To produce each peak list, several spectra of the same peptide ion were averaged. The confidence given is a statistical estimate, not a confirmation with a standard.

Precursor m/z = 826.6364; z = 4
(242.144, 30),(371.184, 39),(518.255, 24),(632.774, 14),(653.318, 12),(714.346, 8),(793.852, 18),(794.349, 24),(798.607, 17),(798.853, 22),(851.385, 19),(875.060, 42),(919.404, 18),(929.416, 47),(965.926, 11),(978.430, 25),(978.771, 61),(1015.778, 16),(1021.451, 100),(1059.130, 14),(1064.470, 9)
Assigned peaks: 1021.451 -> y27+++ | 978.771 -> y26+++ 13C | 929.416 -> y25+++ | 875.060 -> y24+++ | 371.184 -> b3 | 242.144 -> b2 | 978.430 -> y26+++ | 518.255 -> b4 | 851.385 -> y23+++ | 714.346 -> y6
Potential peptides:
1. IQEFYADTAVVHLQAGHC(cam)PHDEAPEQANR	uncertain

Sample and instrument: The sample was sourced from Zea mays. Fragmentation used: CID.